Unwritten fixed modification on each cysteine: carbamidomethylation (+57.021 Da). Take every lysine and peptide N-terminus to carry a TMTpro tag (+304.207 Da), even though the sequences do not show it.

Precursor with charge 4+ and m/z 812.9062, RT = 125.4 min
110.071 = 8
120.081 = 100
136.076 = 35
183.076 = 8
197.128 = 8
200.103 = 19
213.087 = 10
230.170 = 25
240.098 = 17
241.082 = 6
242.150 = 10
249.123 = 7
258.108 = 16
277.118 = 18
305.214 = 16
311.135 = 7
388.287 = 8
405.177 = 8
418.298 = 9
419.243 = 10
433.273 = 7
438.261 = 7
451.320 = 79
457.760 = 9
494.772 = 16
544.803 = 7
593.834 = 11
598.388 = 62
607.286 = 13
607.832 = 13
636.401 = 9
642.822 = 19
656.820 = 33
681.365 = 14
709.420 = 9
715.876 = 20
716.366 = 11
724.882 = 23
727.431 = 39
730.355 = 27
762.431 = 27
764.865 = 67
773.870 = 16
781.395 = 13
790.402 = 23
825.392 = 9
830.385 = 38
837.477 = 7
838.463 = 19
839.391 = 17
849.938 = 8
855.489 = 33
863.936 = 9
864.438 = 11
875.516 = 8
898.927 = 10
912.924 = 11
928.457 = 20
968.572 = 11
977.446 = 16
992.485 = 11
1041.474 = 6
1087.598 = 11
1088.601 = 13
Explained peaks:
immonium F 120.081
y1 451.320
b11-H2O++ 764.865
y2 598.388
y3 727.431
b12-H2O++ 830.385
y4 855.489
b9++ 656.820
b10++ 730.355
b11-H3PO4++ 724.882
b12-H3PO4++ 790.402
b14-H3PO4++ 928.457
internal AQ 200.103
y4-NH3 838.463
internal FE 277.118
internal EQ-H2O 240.098
b12++ 839.391
b14++ 977.446
internal EQ 258.108
tag ion 305.214
b11++ 773.870
b10-H3PO4++ 681.365
b8++ 607.286
b9-H3PO4++ 607.832
b13++ 912.924
y5 968.572
b15-H3PO4++ 992.485
b13-H3PO4++ 13C 864.438
y4-H2O++ 419.243
internal QI 242.150
y3-H2O 709.420
b13-H3PO4++ 863.936
b6-H3PO4++ 457.760
internal FEQ 405.177
y4-H2O 837.477
b1 433.273
internal FE-CO 249.123
b15++ 1041.474
Candidates:
* QAQRGS(ph)SNVFSMFEQAQIQEFK: 80%
* QAQRGSS(ph)NVFSMFEQAQIQEFK: 5%
Taxon: Homo sapiens

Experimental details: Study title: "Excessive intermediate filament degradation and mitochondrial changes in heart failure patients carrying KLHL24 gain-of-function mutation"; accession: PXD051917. Species sampled: Homo sapiens. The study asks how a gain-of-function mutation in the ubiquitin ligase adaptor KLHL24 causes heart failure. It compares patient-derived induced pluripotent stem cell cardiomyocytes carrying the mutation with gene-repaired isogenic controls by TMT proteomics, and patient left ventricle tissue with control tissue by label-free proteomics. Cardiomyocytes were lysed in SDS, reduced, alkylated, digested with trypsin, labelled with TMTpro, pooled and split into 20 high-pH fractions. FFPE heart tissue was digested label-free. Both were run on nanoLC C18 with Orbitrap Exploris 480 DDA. The protease used was trypsin. Precursors were fragmented using HCD; instrument: Orbitrap Exploris 480.